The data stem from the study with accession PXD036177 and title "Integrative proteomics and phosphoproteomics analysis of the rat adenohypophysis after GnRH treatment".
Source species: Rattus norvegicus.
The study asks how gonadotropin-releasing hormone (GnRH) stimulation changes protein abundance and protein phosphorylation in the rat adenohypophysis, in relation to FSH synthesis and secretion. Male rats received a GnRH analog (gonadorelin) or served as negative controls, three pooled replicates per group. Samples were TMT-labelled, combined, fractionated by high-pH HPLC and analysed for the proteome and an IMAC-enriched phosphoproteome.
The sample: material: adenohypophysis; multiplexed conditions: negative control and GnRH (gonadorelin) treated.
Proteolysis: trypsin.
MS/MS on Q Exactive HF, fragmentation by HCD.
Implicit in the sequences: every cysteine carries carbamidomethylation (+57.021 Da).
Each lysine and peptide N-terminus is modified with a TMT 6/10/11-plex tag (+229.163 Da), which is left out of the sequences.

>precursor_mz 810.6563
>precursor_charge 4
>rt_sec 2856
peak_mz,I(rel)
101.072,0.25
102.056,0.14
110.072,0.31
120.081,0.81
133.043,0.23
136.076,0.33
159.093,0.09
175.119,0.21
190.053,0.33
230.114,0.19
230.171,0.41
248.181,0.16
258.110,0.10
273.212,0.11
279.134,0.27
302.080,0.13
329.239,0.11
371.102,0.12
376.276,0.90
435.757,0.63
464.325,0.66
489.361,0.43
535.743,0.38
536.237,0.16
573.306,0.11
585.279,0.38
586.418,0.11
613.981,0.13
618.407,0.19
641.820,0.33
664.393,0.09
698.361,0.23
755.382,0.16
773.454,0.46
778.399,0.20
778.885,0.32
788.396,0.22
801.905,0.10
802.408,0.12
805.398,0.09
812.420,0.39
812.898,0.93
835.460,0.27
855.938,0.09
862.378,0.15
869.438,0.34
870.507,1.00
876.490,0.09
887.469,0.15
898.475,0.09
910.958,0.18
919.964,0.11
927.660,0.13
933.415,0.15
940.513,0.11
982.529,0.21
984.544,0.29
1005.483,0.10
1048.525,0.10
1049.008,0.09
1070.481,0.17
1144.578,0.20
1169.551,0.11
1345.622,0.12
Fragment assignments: Q immonium = 101.072; E immonium = 102.056; H immonium = 110.072; C(cam) immonium = 133.043; y1 = 175.119; internal TQ = 230.114; tag ion = 230.171; internal QE = 258.110; y8^2 = 435.757; b7^2 = 535.743; b8^2 = 585.279; b9^2 = 641.820; b10^2 = 698.361; b11^2 = 755.382; y7 = 773.454; b12^2 = 812.898; b5 = 862.378; b13^2 = 869.438; y8 = 870.507; b14-H2O^2 = 910.958; b14^2 = 919.964; b6 = 933.415; y9 = 984.544; b16^2 = 1048.525; b7 = 1070.481; y10 = 1144.578; b8 = 1169.551
Leading candidate: EEMQDAHVILNDITQECNPPSSLITR
How sure: 99%
Modifications: only the fixed ones
Chemical formula: C133[13C]4H224N37[15N]O48S2
Share of listed intensity explained: 50%
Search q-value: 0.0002
Protein match: Integrin-linked kinase-associated serine/threonine phosphatase 2C (Ilkap, Q9Z1Z6)
Precursor neutral mass: 3238.596 Da